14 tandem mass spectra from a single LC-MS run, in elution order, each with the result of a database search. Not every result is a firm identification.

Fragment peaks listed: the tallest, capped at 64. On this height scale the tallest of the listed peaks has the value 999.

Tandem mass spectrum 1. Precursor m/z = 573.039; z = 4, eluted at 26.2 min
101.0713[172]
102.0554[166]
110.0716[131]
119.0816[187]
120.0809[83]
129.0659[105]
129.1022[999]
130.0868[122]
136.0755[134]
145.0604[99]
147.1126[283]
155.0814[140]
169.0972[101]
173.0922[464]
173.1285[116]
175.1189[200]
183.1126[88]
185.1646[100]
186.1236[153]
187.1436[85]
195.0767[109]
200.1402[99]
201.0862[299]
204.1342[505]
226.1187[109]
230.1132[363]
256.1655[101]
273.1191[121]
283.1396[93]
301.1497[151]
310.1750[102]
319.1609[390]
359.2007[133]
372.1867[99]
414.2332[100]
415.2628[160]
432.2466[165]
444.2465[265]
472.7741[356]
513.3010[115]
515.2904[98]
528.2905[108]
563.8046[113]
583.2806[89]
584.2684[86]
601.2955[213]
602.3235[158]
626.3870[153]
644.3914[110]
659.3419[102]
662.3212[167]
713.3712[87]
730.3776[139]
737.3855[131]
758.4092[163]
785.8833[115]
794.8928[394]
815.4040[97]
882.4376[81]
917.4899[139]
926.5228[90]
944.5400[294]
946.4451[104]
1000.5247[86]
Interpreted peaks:
147.1126: y1
444.2465: y4
758.4092: y7
1000.5247: y9
737.3855: y15++
794.8928: y16++
230.1132: b2
601.2955: b6
815.4040: b8
129.1022: y1-H2O
130.0868: y1-NH3
583.2806: b6-H2O
584.2684: b6-NH3
785.8833: b17-NH3++
273.1191: int. SNA
283.1396: int. VSN-H2O
301.1497: int. VSN
372.1867: int. VSNA
101.0713: imm(Q)
102.0554: imm(E)
What it could be:
* TQVSNAVN(deam)GGSSGKLEGEKPAEK isolated at M+1 (90%)

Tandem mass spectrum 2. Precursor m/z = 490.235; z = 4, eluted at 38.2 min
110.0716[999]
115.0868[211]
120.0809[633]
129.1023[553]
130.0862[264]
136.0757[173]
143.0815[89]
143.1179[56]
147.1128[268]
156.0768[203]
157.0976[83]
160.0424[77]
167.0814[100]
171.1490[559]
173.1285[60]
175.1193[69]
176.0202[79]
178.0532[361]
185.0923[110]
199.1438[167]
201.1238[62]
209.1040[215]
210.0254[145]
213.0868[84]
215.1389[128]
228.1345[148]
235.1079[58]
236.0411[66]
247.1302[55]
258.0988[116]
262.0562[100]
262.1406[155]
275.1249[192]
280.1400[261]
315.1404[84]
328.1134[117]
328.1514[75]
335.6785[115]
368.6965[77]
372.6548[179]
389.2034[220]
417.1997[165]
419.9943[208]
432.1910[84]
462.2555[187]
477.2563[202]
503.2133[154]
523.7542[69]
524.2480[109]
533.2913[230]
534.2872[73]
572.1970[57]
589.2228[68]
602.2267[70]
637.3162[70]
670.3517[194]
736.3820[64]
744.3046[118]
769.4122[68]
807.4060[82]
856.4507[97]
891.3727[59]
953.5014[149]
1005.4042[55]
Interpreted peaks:
147.1128: y1
262.1406: y2
462.2555: y4
533.2913: y5
670.3517: y6
335.6785: y6++
769.4122: y7
856.4507: y8
953.5014: y9
477.2563: y9++
143.0815: b2
280.1400: b3
417.1997: b4
209.1040: b4++
315.1404: b6++
744.3046: b7
372.6548: b7++
891.3727: b8
1005.4042: b9
503.2133: b9++
129.1023: y1-H2O
130.0862: y1-NH3
115.0868: a2
389.2034: a4
157.0976: int. PS-CO
167.0814: int. PS-H2O
173.1285: int. SL-CO
185.0923: int. PS
201.1238: int. SL
213.0868: int. PD
247.1302: int. HH-CO
275.1249: int. HH
328.1134: int. PDD
589.2228: int. PDDFN
110.0716: imm(H)
120.0809: imm(F)
What it could be:
* AAHHPDDFNPSVHASLDK (99%)

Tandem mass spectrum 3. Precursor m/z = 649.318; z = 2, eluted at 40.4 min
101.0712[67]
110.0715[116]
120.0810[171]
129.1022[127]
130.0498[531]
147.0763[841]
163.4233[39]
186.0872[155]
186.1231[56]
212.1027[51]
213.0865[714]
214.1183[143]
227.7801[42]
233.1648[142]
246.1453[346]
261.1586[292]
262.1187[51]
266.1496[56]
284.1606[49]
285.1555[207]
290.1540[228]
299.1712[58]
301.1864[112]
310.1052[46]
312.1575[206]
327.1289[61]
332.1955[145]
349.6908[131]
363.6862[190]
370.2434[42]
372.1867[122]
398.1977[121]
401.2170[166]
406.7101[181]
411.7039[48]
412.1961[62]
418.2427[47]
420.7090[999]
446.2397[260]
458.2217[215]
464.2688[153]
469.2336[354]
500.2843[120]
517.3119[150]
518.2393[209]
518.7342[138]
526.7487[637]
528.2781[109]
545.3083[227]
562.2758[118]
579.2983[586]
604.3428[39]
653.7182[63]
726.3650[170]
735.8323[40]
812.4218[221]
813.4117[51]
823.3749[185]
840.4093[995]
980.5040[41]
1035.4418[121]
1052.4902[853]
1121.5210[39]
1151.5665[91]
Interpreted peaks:
147.0763: y1
246.1453: y2
458.2217: y4
464.2688: b4
579.2983: b5
290.1540: b5++
726.3650: b6
363.6862: b6++
840.4093: b7
420.7090: b7++
469.2336: b8++
1052.4902: b9
526.7487: b9++
1151.5665: b10
130.0498: y1-NH3
562.2758: b5-NH3
823.3749: b7-NH3
411.7039: b7-H2O++
412.1961: b7-NH3++
518.2393: b9-NH3++
212.1027: int. NP
213.0865: int. PD
262.1187: int. FN
312.1575: int. PDV
327.1289: int. NPD
101.0712: imm(Q)
110.0715: imm(H)
120.0810: imm(F)
What it could be:
* RLGHDFNPDVQ (99%)

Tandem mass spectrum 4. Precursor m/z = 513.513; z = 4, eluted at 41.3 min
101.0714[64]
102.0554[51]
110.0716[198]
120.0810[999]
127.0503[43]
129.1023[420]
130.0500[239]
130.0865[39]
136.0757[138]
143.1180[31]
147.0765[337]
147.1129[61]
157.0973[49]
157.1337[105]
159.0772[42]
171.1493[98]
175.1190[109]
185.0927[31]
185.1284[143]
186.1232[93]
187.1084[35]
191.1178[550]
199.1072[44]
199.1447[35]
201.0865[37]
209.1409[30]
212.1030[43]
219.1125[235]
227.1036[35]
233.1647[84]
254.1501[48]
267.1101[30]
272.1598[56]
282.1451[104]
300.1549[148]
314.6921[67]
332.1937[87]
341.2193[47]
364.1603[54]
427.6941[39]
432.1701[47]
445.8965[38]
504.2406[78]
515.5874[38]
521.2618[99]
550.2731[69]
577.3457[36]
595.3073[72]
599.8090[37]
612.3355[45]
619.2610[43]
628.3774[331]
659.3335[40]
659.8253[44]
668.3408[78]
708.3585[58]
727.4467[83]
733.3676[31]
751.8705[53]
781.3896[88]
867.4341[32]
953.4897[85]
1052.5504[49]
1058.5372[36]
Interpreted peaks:
550.2731: y10++
599.8090: y11++
781.3896: y14++
521.2618: y14+++
219.1125: b2
332.1937: b3
668.3408: b12++
445.8965: b12+++
867.4341: b16++
659.3335: b12-H2O++
659.8253: b12-NH3++
191.1178: a2
254.1501: int. LAS-H2O
272.1598: int. LAS
364.1603: int. PEH
733.3676: int. PEHVNR
102.0554: imm(E)
110.0716: imm(H)
120.0810: imm(F)
What it could be:
* AFLASPEHVNRP(ox)INGNGKN (25%)
* AFLASPEH(ox)VNRPINGNGKN (5%)

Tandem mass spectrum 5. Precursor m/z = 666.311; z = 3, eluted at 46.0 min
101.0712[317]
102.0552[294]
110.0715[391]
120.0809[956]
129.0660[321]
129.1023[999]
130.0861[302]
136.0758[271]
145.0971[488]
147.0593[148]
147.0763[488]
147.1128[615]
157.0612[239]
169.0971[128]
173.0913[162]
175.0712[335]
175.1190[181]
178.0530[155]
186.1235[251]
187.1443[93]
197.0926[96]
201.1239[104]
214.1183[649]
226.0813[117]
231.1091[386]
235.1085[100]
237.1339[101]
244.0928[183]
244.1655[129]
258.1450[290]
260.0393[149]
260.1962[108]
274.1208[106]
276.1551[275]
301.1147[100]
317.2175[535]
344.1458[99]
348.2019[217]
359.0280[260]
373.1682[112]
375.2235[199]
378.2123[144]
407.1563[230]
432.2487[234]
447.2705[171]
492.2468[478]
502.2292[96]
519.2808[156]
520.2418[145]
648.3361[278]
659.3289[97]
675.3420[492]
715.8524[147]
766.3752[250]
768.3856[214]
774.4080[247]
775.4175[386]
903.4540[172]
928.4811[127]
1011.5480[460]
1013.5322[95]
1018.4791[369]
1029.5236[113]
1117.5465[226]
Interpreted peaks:
147.1128: y1
276.1551: y2
375.2235: y3
775.4175: y7
928.4811: y8
1029.5236: y9
715.8524: y12++
766.3752: y13++
175.0712: b2
129.1023: y1-H2O
130.0861: y1-NH3
258.1450: y2-H2O
157.0612: b2-H2O
244.0928: b3-H2O
301.1147: b4-H2O
147.0763: a2
101.0712: imm(Q)
102.0552: imm(E)
110.0715: imm(H)
120.0809: imm(F)
What it could be:
* SSSGFTC[+71.0371]QVTH[+15.9949]EGTIVEK (40%)

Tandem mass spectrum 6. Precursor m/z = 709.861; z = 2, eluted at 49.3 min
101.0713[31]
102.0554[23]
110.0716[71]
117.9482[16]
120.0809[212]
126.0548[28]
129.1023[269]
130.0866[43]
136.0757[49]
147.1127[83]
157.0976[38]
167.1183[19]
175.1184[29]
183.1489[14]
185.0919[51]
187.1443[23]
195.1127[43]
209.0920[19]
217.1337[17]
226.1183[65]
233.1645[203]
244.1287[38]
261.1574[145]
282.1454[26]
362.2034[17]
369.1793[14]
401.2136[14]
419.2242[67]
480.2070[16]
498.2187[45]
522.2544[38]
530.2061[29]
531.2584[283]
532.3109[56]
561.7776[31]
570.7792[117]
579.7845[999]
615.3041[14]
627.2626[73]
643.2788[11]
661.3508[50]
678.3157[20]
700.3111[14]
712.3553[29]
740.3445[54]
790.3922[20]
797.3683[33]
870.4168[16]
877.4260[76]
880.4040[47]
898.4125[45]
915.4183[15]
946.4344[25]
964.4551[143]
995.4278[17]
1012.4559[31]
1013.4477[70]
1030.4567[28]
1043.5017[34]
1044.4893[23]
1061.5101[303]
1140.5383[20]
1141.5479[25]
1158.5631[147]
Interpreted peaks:
147.1127: y1
362.2034: y3
419.2242: y4
532.3109: y5
661.3508: y6
790.3922: y7
877.4260: y8
964.4551: y9
1061.5101: y10
531.2584: y10++
579.7845: y11++
261.1574: b2
1158.5631: b11
129.1023: y1-H2O
130.0866: y1-NH3
244.1287: y2-NH3
401.2136: y4-H2O
1043.5017: y10-H2O
1044.4893: y10-NH3
522.2544: y10-H2O++
570.7792: y11-H2O++
233.1645: a2
157.0976: int. PS-CO
167.1183: int. PP-CO
185.0919: int. PS
195.1127: int. PP
282.1454: int. PPS
369.1793: int. PPSS
498.2187: int. PPSSE
530.2061: int. PSSEE
627.2626: int. PPSSEE
102.0554: imm(E)
120.0809: imm(F)
What it could be:
* LFPPSSEELGTNK (99%)

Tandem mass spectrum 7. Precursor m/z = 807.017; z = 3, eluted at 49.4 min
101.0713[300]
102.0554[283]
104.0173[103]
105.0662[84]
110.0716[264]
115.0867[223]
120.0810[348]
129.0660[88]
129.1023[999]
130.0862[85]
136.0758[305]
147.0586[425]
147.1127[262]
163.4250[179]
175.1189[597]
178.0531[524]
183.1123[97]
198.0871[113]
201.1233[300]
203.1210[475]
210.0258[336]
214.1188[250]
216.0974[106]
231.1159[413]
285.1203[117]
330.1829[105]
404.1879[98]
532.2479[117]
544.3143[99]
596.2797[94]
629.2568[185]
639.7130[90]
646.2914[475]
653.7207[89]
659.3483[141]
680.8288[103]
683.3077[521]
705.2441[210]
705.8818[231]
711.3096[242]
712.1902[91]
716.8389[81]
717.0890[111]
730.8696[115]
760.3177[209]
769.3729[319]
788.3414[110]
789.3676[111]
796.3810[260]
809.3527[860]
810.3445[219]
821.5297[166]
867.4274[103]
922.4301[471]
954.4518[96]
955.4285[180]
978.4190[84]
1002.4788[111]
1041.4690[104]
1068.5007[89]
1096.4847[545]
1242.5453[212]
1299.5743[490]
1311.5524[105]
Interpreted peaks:
175.1189: y1
404.1879: y3
532.2479: y4
646.2914: y5
809.3527: y6
922.4301: y7
1096.4847: y8
231.1159: b2
330.1829: b3
978.4190: b8
629.2568: y5-NH3
203.1210: a2
101.0713: imm(Q)
102.0554: imm(E)
136.0758: imm(Y)
What it could be:
* MVVC[+71.0371]TC[+71.0371]QAESQC[+71.0371]LYNQNDR isolated at M+1 (90%)

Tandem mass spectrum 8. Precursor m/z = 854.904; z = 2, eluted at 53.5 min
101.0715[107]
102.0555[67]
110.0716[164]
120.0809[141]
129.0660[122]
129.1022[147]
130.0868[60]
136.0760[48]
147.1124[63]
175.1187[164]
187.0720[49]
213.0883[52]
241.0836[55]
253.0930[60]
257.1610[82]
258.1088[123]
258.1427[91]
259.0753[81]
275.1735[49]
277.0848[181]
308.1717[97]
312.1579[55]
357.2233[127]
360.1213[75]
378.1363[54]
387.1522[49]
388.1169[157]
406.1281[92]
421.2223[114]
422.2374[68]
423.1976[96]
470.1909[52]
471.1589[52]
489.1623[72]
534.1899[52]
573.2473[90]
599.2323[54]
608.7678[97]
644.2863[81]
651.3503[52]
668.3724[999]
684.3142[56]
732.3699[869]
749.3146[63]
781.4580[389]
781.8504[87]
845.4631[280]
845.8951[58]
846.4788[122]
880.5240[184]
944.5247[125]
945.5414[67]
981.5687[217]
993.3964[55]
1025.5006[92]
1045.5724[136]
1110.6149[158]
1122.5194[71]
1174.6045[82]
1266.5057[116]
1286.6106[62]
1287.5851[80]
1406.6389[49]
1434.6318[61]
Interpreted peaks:
147.1124: y1
275.1735: y2
422.2374: y3
1025.5006: y9
1286.6106: y11
308.1717: b3
423.1976: b4
684.3142: b6
573.2473: b10++
608.7678: b11++
1287.5851: b12
644.2863: b12++
1434.6318: b13
781.8504: b14++
129.1022: y1-H2O
130.0868: y1-NH3
257.1610: y2-H2O
258.1427: y2-NH3
1122.5194: y10-NH3
1406.6389: a13
845.8951: p-H2O++
101.0715: imm(Q)
110.0716: imm(H)
120.0809: imm(F)
What it could be:
* LGHDFNPDVQAAFQK with a sodium ion in place of a proton (+21.982 Da); the site is not settled (90%)

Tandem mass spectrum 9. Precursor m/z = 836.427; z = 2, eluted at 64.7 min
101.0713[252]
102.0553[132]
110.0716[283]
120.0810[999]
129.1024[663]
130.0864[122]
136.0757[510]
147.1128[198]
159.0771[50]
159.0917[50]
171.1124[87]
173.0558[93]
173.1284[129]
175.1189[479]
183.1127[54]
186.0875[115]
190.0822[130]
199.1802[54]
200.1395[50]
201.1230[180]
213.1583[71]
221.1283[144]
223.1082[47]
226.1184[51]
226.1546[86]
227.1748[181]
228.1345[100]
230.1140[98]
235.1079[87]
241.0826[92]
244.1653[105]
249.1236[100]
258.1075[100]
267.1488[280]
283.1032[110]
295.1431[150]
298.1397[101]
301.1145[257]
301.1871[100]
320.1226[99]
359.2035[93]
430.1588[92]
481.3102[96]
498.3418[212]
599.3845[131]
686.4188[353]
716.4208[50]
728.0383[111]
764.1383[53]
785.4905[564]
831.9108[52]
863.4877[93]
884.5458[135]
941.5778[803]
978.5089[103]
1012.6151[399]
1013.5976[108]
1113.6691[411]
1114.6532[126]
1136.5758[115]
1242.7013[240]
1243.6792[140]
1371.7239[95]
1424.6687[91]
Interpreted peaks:
175.1189: y1
498.3418: y4
599.3845: y5
686.4188: y6
785.4905: y7
884.5458: y8
941.5778: y9
1012.6151: y10
1113.6691: y11
1242.7013: y12
1371.7239: y13
173.0558: b2
301.1145: b3
430.1588: b4
481.3102: y4-NH3
283.1032: b3-H2O
228.1345: int. AGV
230.1140: int. TAG
101.0713: imm(Q)
102.0553: imm(E)
What it could be:
* N(deam)GQEETAGVVSTPLIR (98%)

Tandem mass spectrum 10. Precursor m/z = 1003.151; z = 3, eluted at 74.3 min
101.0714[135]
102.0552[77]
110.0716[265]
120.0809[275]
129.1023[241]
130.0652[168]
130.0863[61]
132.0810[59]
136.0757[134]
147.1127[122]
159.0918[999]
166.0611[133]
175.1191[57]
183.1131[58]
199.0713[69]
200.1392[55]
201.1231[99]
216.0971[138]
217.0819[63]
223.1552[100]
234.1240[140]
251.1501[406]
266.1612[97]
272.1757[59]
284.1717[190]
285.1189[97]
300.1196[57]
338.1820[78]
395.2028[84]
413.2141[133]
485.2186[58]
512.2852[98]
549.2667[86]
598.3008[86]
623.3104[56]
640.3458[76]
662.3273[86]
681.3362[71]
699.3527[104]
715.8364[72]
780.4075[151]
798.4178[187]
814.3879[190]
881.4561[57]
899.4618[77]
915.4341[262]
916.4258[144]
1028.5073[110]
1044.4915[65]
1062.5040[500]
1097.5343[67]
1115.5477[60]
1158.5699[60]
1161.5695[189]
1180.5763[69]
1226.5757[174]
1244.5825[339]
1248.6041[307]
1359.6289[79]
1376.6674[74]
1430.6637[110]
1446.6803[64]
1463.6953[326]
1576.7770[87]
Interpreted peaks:
147.1127: y1
284.1717: y2
413.2141: y3
512.2852: y4
640.3458: y5
814.3879: y6
915.4341: y7
1062.5040: y8
1161.5695: y9
1248.6041: y10
1376.6674: y11
1463.6953: y12
1576.7770: y13
251.1501: b2
338.1820: b3
485.2186: b4
598.3008: b5
699.3527: b6
798.4178: b7
899.4618: b8
1028.5073: b9
1115.5477: b10
1244.5825: b11
1430.6637: b12
715.8364: b12++
129.1023: y1-H2O
130.0863: y1-NH3
266.1612: y2-H2O
395.2028: y3-H2O
623.3104: y5-NH3
1044.4915: y8-H2O
1359.6289: y11-NH3
1446.6803: y12-NH3
681.3362: b6-H2O
780.4075: b7-H2O
881.4561: b8-H2O
1097.5343: b10-H2O
549.2667: b10-H2O++
1226.5757: b11-H2O
223.1552: a2
183.1131: int. TV-H2O
199.0713: int. ES-H2O
201.1231: int. TV
216.0971: int. SQ
217.0819: int. ES
101.0714: imm(Q)
102.0552: imm(E)
110.0716: imm(H)
120.0809: imm(F)
159.0918: imm(W)
What it could be:
* LHSM[+15.9949]LTVTESEWLSQSVFTC[+71.0371]QVEHK isolated at M+1 (90%)

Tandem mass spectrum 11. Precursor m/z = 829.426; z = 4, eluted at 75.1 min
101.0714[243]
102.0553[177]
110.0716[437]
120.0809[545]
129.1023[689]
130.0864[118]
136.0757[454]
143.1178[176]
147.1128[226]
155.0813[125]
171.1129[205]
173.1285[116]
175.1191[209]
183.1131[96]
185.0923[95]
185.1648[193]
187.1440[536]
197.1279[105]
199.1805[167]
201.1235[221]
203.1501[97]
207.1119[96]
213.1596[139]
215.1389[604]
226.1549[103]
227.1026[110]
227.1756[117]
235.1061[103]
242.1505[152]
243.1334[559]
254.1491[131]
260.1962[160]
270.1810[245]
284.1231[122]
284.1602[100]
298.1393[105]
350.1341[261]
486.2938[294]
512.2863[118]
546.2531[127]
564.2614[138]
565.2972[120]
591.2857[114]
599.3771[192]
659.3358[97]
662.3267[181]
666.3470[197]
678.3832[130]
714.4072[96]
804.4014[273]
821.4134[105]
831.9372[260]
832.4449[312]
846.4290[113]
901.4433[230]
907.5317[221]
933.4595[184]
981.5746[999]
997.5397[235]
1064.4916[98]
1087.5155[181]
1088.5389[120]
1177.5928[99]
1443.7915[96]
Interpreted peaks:
147.1128: y1
260.1962: y2
486.2938: y4
599.3771: y5
714.4072: y6
997.5397: y8
831.9372: y14++
243.1334: b2
591.2857: b11++
129.1023: y1-H2O
130.0864: y1-NH3
662.3267: y11-NH3++
215.1389: a2
666.3470: int. PPKVED
101.0714: imm(Q)
102.0553: imm(E)
110.0716: imm(H)
832.4449: y14++ 13C
What it could be:
* IELQPSHSAM(ox)ALVEEPPKVEDPWDLPELK isolated at M+1 (70%)
* IELQP(ox)SHSAMALVEEPPKVEDPWDLPELK isolated at M+1 (10%)
* IELQPSH(ox)SAMALVEEPPKVEDPWDLPELK isolated at M+1 (10%)

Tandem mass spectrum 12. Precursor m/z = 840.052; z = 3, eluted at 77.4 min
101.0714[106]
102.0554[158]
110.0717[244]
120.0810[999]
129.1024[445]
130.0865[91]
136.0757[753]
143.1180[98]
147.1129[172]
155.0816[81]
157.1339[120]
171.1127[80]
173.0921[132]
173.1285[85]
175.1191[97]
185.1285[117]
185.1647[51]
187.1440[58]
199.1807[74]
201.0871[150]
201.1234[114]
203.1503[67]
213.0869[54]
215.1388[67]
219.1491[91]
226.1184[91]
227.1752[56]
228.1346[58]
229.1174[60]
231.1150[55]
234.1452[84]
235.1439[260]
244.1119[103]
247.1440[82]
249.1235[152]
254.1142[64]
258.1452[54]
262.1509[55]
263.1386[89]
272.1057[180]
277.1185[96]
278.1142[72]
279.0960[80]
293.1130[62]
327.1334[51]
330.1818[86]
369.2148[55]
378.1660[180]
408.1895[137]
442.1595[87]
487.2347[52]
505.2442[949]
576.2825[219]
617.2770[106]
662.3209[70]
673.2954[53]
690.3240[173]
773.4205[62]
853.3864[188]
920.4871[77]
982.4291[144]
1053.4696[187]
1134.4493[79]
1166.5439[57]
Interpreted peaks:
147.1129: y1
234.1452: y2
408.1895: y3
505.2442: y4
576.2825: y5
690.3240: y6
853.3864: y7
982.4291: y8
1053.4696: y9
1166.5439: y10
263.1386: b2
378.1660: b3
129.1024: y1-H2O
130.0865: y1-NH3
487.2347: y4-H2O
673.2954: y6-NH3
235.1439: a2
155.0816: int. TA-H2O
157.1339: int. AI-CO
173.0921: int. TA
185.1285: int. AI
201.0871: int. AE
244.1119: int. PC[+71.0371]-CO
249.1235: int. EF-CO
272.1057: int. PC[+71.0371]
277.1185: int. EF
278.1142: int. YN
279.0960: int. YD
293.1130: int. YE
327.1334: int. YY
442.1595: int. YDY
102.0554: imm(E)
120.0810: imm(F)
136.0757: imm(Y)
What it could be:
* VYDYYETAEFAIAEYNAPC[+71.0371]SK (90%)

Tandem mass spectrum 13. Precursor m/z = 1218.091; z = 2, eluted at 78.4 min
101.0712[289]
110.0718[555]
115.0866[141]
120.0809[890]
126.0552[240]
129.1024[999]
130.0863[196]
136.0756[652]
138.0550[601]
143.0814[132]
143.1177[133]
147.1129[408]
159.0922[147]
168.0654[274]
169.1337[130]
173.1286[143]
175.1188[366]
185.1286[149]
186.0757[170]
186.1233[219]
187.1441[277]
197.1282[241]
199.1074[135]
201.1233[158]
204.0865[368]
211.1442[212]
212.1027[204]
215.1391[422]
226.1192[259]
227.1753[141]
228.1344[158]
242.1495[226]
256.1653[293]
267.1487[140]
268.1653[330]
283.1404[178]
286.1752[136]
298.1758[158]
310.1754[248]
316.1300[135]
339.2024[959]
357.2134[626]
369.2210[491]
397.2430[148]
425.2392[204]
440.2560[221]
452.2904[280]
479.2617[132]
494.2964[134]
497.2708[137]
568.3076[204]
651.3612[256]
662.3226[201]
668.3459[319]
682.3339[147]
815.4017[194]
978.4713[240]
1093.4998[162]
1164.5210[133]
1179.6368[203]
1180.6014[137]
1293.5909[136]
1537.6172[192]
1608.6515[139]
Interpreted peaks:
147.1129: y1
310.1754: y2
494.2964: y4
668.3459: y5
815.4017: y6
978.4713: y7
1093.4998: y8
1293.5909: y10
143.0814: b2
256.1653: b3
357.2134: b4
129.1024: y1-H2O
130.0863: y1-NH3
339.2024: b4-H2O
452.2904: b5-H2O
115.0866: a2
268.1653: int. ALT-H2O
286.1752: int. ALT
101.0712: imm(Q)
120.0809: imm(F)
136.0756: imm(Y)
What it could be:
* AALTITGAQAEDEADYFC[+71.0371]ALYK (90%)

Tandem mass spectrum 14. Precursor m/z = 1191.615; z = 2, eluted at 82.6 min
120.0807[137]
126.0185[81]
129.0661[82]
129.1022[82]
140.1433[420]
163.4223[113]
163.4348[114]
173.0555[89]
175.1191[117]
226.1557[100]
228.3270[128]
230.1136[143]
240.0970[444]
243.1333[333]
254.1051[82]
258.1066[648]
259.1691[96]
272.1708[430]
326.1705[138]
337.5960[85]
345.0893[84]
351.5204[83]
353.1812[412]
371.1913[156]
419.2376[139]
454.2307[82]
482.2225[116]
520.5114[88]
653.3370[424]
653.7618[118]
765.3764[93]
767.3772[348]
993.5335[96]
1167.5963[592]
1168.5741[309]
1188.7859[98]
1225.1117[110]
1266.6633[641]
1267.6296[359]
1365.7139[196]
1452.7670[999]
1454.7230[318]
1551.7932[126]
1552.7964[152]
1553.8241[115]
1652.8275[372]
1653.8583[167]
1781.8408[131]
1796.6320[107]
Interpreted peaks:
175.1191: y1
272.1708: y2
419.2376: y3
653.3370: y5
767.3772: y6
993.5335: y8
1167.5963: y9
1266.6633: y10
1365.7139: y11
1452.7670: y12
258.1066: b2
371.1913: b3
240.0970: b2-H2O
353.1812: b3-H2O
482.2225: b4-H2O
230.1136: a2
243.1333: int. LE
120.0807: imm(F)
What it could be:
* EQLETQTVSVVC[+71.0371]LLNSFFPR isolated at M+1 (90%)

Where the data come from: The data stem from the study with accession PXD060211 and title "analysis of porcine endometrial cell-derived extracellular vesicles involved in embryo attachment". Sample species: Sus scrofa domesticus. Recorded for this sample: strain: primary endometrial cells; material: extracellular vesicles from cell culture medium; medium: DMEM without fetal bovine serum. The sample was digested using trypsin. These spectra were measured on Q Exactive.